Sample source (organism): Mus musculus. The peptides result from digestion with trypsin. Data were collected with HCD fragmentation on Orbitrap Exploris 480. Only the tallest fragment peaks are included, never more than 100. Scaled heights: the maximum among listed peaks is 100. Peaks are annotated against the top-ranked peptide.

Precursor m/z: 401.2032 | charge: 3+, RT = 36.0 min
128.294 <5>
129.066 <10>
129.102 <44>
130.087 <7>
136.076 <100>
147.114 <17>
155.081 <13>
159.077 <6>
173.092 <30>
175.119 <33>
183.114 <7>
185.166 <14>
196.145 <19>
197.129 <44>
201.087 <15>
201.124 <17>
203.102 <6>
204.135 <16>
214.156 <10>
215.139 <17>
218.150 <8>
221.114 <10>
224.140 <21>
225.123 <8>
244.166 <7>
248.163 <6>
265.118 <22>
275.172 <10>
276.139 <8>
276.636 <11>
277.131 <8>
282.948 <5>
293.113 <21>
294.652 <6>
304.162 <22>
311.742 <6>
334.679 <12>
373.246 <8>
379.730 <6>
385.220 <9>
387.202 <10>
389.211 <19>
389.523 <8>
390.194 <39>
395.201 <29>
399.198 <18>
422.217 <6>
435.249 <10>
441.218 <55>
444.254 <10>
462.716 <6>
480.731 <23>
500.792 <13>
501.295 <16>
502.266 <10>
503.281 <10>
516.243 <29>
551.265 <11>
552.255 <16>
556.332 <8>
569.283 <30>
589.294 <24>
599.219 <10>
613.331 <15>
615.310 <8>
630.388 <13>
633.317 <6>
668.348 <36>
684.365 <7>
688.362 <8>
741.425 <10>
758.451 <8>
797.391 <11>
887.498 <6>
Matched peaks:
y1 +R	175.119
y2 +E	304.162
y3 +H	441.218
y3++	221.114
y4 +Q	569.283
y5 +V	668.348
y5++	334.679
y6 +E	797.391
y6++	399.198
y7++ +Y	480.731
b5	633.317
y4-H2O	551.265
y4-NH3	552.255
y4-H2O++	276.139
y6-H2O++	390.194
b2-H2O	224.140
b2-NH3	225.123
b3-H2O	387.202
b4-H2O	516.243
b5-H2O	615.310
a2	214.156
prec-H2O+++	395.201
int YE-CO	265.118
int YE	293.113
immonium Y	136.076
Potential peptides:
1. QLYEVQHER (confidence 99%)
PTMs: none; Calculated mass: 1200.5887 Da; Explained intensity: 50%; Cleavages seen: 7 of 8; Measured neutral mass: 1200.588 Da; Order taken from the database: Q1-L2